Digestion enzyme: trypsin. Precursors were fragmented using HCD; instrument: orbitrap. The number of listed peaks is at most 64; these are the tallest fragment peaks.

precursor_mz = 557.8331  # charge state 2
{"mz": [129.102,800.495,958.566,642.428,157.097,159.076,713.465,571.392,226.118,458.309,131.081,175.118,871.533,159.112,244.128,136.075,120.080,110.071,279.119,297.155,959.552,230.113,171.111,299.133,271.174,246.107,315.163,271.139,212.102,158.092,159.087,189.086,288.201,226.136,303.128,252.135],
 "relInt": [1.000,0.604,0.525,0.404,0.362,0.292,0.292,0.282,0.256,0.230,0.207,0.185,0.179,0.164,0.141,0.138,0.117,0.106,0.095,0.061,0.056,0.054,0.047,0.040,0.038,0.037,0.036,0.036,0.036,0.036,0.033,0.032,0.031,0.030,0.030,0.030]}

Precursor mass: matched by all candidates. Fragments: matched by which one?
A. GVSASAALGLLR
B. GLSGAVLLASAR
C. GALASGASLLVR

A = GVSASAALGLLR. Matched b and y ions by option: 12 for A, 4 for B and 1 for C.

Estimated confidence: very strong
Annotation:
y1 175.118
y2 288.201
y4 458.309
y5 571.392
y6 642.428
y7 713.465
y8 800.495
y9 871.533
y10 958.566
b2 157.097
b3 244.128
b4 315.163
y1-NH3 158.092
y2-NH3 271.174
b3-H2O 226.118
b4-H2O 297.155
a2 129.102
int(SA-CO) 131.081
int(SA) 159.076
int(LG) 171.111
int(ASA-H2O) 212.102
int(ASA) 230.113
int(SAS) 246.107